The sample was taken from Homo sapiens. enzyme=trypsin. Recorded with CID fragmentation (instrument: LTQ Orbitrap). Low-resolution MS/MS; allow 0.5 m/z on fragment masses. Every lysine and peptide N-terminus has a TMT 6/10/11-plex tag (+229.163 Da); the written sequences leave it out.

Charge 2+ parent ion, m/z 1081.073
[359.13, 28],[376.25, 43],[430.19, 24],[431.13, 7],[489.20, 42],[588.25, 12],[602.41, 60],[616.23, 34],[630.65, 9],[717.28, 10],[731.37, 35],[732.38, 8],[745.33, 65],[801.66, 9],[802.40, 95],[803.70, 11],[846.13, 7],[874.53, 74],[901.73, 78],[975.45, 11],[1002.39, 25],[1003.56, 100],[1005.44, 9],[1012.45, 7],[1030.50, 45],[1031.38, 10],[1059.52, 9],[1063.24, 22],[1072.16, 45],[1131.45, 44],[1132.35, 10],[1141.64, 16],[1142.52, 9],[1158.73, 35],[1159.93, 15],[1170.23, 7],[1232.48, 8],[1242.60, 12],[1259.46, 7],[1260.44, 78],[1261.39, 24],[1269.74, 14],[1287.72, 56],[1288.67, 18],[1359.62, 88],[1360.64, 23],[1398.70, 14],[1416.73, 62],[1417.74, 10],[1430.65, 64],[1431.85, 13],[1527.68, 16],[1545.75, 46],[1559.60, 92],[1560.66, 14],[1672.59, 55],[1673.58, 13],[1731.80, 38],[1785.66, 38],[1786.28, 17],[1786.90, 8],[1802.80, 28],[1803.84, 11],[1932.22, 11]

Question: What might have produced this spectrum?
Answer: EAWEEEQEVAELLK
Confidence in the match: near certain, 99%

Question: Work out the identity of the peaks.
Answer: y1 at 376.25, y2 at 489.20, y3 at 602.41, y4 at 731.37, y5 at 802.40, y7 at 1030.50, y8 at 1158.73, y9 at 1287.72, y10 at 1416.73, y11 at 1545.75, y12 at 1731.80, y13 at 1802.80, b1 at 359.13, b2 at 430.19, b3 at 616.23, b4 at 745.33, b5 at 874.53, b6 at 1003.56, b7 at 1131.45, b8 at 1260.44, b9 at 1359.62, b10 at 1430.65, b11 at 1559.60, b12 at 1672.59, b13 at 1785.66, y7-H2O at 1012.45, y8-NH3 at 1141.64, y9-H2O at 1269.74, y10-H2O at 1398.70, y11-H2O at 1527.68, b8-H2O at 1242.60, a3 at 588.25, a4 at 717.28, a5 at 846.13, a6 at 975.45, a8 at 1232.48, y6 or y13++ at 901.73, precursor-H2O++ at 1072.16, b2 isotope at 431.13, y4 isotope at 732.38, y7 isotope at 1031.38, b7 isotope at 1132.35, y8-NH3 isotope at 1142.52, b8 isotope at 1261.39, y9 isotope at 1288.67, b9 isotope at 1360.64, y10 isotope at 1417.74, b10 isotope at 1431.85, b11 isotope at 1560.66, b12 isotope at 1673.58, y13 isotope at 1803.84

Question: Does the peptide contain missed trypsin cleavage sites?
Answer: Missed sites: 0.

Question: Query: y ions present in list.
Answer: y1, y2, y3, y4, y5, y7, y8, y9, y10, y11, y12 and y13.

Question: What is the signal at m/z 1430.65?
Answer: The ion observed at m/z 1430.65 is b10. It represents the first 10 residues (EAWEEEQEVA), charge 1+.